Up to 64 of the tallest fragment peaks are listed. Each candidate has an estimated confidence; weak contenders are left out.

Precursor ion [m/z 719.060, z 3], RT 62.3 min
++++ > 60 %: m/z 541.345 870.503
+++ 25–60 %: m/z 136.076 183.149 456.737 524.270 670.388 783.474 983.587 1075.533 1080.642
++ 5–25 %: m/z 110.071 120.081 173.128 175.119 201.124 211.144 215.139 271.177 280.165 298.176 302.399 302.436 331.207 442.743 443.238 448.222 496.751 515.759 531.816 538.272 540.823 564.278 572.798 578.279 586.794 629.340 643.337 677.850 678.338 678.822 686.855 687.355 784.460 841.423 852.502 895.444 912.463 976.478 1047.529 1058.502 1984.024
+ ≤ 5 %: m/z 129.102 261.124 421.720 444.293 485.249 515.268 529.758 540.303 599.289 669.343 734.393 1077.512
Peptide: VTFHNK(+57.02)GAYPLSIEPIGVR
Est. probability: 0.70
Fragment assignments:
y8 870.503
y5 541.345
y10 1080.642
b9 1075.533
y6 670.388
Y immonium 136.076
int. PL-CO 183.149
y9 983.587
b8++ 456.737
y7 783.474
b8 912.463
b9++ 538.272
b10++ 586.794
y1 175.119
b2 201.124
int. PLS-H2O 280.165
y10++ 540.823
b10-NH3++ 578.279
int. PL 211.144
int. PLS 298.176
a2 173.128
F immonium 120.081
b12-NH3++ 678.338
b8-NH3 895.444
b12-H2O++ 677.850
b8-NH3++ 448.222
b11++ 643.337
a9 1047.529
y5++ 271.177
b9-NH3 1058.502
H immonium 110.071
b12++ isotope 687.355
y10-H2O++ 531.816
b12++ 686.855
y3 331.207
y8-H2O 852.502
b7 841.423
int. PLSIE 540.303
b5 599.289
y4 444.293
b13-H2O++ 734.393
int. YP 261.124
b4 485.249
b9-NH3++ 529.758

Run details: The sample originates from Homo sapiens. The sample: material: synovial fluid; clinical group: knee osteoarthritis. Protein cleavage by trypsin. Instrument used: Q Exactive HF-X. Fragmentation used: HCD.